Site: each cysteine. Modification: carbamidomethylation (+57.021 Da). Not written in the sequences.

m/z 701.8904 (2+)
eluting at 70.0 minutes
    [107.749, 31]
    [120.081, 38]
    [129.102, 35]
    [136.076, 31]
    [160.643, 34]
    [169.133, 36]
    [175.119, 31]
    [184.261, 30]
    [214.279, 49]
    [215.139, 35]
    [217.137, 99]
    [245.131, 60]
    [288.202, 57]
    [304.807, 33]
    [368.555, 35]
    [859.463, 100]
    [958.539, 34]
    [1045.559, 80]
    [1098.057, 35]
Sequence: IMISVSGIQADLR (secure, 99%)
Mods: none
Calculated mass: 1401.7650 Da
Precursor mass error: +0.9 ppm
Share of listed intensity explained: 52%
Bonds covered: 6 of 12
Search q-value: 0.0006
From protein: Uncharacterized protein (ASPBRDRAFT_119451, A0A1L9USW0)
Position in protein: 554-566
Measured neutral mass: 1401.766 Da
Order not shown by the fragments: I1-M2, S6-D11
Interpreted peaks:
y1	175.119
a2	217.137
b2	245.131
y2	288.202
y8	859.463
y9	958.539
y10	1045.559

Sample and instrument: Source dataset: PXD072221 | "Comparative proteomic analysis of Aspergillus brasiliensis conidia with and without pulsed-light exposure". The sample under study is from Aspergillus brasiliensis CBS 101740. Protease for the digest: trypsin. Mass spectrometer used: Q Exactive HF.